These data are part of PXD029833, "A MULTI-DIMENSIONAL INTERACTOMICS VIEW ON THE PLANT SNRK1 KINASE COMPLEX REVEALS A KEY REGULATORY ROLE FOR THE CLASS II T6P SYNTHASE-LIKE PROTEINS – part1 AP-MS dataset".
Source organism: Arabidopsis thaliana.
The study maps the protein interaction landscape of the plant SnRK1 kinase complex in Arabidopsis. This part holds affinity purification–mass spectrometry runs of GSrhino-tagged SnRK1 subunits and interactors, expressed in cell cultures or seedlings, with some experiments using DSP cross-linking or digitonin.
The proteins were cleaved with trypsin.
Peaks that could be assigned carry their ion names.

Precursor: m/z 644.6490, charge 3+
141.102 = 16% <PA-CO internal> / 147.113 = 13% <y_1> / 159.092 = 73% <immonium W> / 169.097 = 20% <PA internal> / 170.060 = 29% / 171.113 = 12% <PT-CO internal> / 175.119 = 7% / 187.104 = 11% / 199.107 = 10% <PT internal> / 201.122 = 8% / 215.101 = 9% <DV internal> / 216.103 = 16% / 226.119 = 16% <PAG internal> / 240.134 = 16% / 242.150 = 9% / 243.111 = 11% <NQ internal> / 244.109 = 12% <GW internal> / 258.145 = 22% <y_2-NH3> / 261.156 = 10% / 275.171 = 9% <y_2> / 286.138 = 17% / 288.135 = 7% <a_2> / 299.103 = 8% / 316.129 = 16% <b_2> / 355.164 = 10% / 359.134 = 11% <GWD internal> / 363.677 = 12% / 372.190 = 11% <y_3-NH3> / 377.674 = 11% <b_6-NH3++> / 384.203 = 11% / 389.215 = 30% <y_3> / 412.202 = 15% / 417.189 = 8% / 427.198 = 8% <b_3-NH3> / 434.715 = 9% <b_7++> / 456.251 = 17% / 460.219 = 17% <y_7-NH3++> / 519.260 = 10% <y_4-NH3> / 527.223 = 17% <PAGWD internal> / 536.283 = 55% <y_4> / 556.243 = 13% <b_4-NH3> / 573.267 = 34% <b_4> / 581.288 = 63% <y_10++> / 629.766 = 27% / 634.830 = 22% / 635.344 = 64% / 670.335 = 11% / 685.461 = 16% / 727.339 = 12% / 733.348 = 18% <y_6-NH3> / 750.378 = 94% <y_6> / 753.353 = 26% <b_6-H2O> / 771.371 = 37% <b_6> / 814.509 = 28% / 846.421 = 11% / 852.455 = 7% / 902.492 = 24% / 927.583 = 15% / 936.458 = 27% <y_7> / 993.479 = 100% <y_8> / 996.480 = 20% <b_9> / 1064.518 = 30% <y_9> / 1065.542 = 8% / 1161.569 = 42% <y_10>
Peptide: WEKEPTPAGWDVFNQK (prob. 0.99)
Elemental formula: C90H126N22O26; Theoretical neutral mass: 1930.9214 Da; Matched intensity: 68%; Precursor neutral mass: 1930.925 Da; Order not fixed by the main ion series: W1-E2, K3-E4, P5-T6, D11-V12